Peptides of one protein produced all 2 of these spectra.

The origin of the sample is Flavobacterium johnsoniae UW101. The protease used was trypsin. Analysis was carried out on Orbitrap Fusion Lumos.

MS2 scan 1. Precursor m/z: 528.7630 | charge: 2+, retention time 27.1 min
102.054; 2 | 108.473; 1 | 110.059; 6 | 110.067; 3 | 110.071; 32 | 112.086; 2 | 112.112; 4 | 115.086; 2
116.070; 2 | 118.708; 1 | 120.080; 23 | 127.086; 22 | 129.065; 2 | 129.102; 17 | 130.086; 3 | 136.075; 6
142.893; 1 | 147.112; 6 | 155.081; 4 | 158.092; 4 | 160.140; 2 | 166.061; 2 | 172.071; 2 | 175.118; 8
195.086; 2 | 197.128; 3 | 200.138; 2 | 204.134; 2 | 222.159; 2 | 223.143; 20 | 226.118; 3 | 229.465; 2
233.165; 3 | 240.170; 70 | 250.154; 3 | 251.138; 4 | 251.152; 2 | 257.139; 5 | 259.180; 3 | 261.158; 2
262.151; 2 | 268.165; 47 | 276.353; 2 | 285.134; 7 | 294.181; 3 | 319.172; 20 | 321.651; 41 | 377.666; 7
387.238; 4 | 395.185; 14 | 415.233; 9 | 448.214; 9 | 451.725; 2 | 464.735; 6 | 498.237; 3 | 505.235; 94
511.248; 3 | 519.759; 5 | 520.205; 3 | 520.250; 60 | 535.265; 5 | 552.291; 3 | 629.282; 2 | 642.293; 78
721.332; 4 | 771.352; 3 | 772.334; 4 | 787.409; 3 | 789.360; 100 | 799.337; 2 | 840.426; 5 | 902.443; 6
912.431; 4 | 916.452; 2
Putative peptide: [Delta:H(2)C(2)]-QLFHGEGSR
Reliability: very likely, 85%
Identified fragments: 789.360 y7 | 505.235 y5 | 642.293 y6 | 240.170 a2 | 520.250 prec-NH3²⁺ | 268.165 b2 | 321.651 y6²⁺ | 110.071 immonium H | 120.080 immonium F | 127.086 a1 | 319.172 y3 | 395.185 y7²⁺ | 448.214 y4 | 415.233 b3 | 175.118 y1 | 285.134 int(FH) | 902.443 y8 | 519.759 prec-H2O²⁺ | 257.139 int(FH-CO) | 535.265 b4-NH3 | 387.238 a3 | 251.138 b2-NH3 | 158.092 y1-NH3 | 155.081 b1 | 772.334 y7-NH3 | 721.332 b6-NH3 | 233.165 int(LF-CO) | 552.291 b4 | 771.352 y7-H2O | 250.154 b2-H2O | 451.725 y8²⁺ | 262.151 y2 | 261.158 int(LF) | 102.054 immonium E | 195.086 int(HG) | 112.086 immonium R-NH3

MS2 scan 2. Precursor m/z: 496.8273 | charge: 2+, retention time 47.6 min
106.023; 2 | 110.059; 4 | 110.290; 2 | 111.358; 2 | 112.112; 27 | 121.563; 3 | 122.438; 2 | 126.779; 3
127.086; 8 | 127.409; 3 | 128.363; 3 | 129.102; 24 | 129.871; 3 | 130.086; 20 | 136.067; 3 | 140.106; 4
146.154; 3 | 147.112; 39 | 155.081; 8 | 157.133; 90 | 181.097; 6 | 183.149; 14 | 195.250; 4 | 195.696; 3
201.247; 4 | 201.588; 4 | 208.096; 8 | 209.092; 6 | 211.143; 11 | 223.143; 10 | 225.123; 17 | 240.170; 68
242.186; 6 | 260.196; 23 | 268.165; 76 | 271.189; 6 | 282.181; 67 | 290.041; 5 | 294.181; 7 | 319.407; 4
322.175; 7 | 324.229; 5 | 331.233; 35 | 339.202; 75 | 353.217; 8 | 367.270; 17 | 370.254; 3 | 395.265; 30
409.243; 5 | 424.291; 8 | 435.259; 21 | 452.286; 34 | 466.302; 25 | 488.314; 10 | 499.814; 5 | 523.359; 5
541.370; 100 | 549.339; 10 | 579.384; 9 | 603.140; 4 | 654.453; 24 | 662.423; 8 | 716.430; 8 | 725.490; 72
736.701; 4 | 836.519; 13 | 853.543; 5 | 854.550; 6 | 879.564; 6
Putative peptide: [Delta:H(2)C(2)]-LQALPIALK
Reliability: very likely, 90%
Identified fragments: 541.370 y5 | 268.165 b2 | 339.202 b3 | 725.490 y7 | 240.170 a2 | 282.181 int(ALP) | 147.112 y1 | 331.233 y3 | 452.286 b4 | 395.265 int(ALPI) | 112.112 a1 | 129.102 y1-H2O | 654.453 y6 | 260.196 y2 | 435.259 b4-NH3 | 130.086 y1-NH3 | 183.149 int(LP-CO) | 836.519 y8-NH3 | 211.143 int(LP) | 549.339 b5 | 488.314 prec-NH3²⁺ | 716.430 b7-NH3 | 424.291 a4 | 662.423 b6 | 322.175 b3-NH3 | 242.186 y2-H2O | 271.189 y5²⁺ | 853.543 y8 | 324.229 int(LPI) | 140.106 b1

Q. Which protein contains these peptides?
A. Candidate bifunctional family GT51 beta-glycosyltransferase/PBP transpeptidase (Candidate murein polymerase) Glycosyltransferase family 51 (Fjoh_0889, A5FLJ8).

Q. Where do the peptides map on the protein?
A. QLFHGEGSR (139-147), LQALPIALK (259-267).

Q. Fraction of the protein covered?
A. 18/768 residues (2%).